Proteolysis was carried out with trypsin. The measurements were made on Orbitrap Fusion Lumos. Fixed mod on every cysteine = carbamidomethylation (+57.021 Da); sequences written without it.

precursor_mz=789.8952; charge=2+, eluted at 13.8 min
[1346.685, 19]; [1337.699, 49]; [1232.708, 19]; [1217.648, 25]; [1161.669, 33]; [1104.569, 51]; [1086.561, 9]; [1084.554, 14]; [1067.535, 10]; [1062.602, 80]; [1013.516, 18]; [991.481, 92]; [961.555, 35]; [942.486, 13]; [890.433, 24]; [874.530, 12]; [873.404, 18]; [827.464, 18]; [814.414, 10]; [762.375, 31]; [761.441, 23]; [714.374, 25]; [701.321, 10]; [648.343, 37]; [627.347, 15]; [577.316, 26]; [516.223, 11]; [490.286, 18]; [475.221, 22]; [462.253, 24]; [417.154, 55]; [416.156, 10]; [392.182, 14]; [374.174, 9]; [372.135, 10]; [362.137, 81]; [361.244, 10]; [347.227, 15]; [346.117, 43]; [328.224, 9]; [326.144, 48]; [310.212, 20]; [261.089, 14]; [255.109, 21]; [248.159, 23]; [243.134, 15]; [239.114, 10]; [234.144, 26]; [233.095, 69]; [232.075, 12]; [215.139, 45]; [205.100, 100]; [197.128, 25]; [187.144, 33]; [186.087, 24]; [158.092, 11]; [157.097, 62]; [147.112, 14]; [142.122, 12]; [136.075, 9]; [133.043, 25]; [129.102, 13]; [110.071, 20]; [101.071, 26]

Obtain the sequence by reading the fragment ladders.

Precursor (2+) at m/z 789.8952: neutral mass 1577.776 Da.

Series: y; read from: C-terminus; start: water plus a proton (19.018):
y1 147.112: +128.094 = K
y2 234.144: +87.032 = S
y3 347.227: +113.083 = L/I
y4 462.253: +115.026 = D
y6 762.375: +300.122 = a gap that fits H + Y, or N + W (order open)
y7 890.433: +128.058 = Q
y8 991.481: +101.048 = T
y9 1104.569: +113.088 = L/I
y10 1217.648: +113.079 = L/I
y11 1346.685: +129.037 = E
From the end of the y ladder to the whole peptide (MH+): 232.10 = a gap that fits M + T (order open)

b-ion ladder, read starting at the N-terminus, from a single proton (1.007):
b2 233.095: +232.088 = a gap that fits M + T (order open)
b3 362.137: +129.042 = E
b4 475.221: +113.084 = L/I

Combined: [gap 232.088]ELLTQ[gap 300.122]DLSK. These steps give only the mass of each gap. Mass does not tell L from I, so L stands for either.

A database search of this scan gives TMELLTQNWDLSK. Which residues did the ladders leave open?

- TM: calculated 232.088, observed 232.088
- NW: calculated 300.122, observed 300.122
Whole peptide: calculated 1577.776 Da, measured 1577.776.

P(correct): 0.99
Annotated peaks:
a2: 205.100
y8: 991.481
b3: 362.137
b2: 233.095
y9: 1104.569
y6: 762.375
y2: 234.144
immonium Q: 101.071
y10: 1217.648
y4: 462.253
y7: 890.433
b4: 475.221
int LLT-H2O: 310.212
y11: 1346.685
y7-NH3: 873.404
y3: 347.227
y1: 147.112
y1-H2O: 129.102
int NWD: 416.156
int LLT: 328.224
y9-H2O: 1086.561
int MEL: 374.174